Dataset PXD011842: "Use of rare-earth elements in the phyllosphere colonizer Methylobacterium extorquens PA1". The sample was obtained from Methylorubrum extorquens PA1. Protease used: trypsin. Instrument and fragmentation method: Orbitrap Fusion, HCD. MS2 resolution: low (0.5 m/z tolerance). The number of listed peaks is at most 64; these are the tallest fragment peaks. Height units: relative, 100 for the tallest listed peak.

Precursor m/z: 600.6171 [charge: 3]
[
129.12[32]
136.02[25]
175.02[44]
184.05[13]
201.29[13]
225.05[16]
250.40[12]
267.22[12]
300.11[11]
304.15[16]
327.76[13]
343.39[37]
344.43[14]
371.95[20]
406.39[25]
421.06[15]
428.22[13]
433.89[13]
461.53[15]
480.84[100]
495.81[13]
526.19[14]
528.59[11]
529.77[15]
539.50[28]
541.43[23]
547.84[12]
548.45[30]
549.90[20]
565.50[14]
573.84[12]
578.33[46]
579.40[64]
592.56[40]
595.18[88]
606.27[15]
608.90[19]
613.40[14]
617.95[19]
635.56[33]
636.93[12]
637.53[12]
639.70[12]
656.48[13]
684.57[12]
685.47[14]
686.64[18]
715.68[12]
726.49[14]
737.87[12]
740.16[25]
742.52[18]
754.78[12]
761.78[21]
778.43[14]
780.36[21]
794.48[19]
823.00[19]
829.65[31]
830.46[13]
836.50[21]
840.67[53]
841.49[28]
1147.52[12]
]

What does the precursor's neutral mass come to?
The expression (m/z − 1.00728) × 3 evaluates to 1798.829 Da.

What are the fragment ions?
175.02: y1 | 304.15: y2 | 343.39: y5^2 | 371.95: y6^2 | 428.22: b4 | 480.84: y8^2 | 541.43: b5 | 548.45: y4 | 573.84: y10^2 | 637.53: b6-NH3 | 684.57: b13^2 | 685.47: y5 | 740.16: b14-H2O^2 | 742.52: y6 | 829.65: y7 | 830.46: y7 isotope | 840.67: b8 | 841.49: b8 isotope

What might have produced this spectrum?
GRVDILADMSGHDEER
Conf.: secure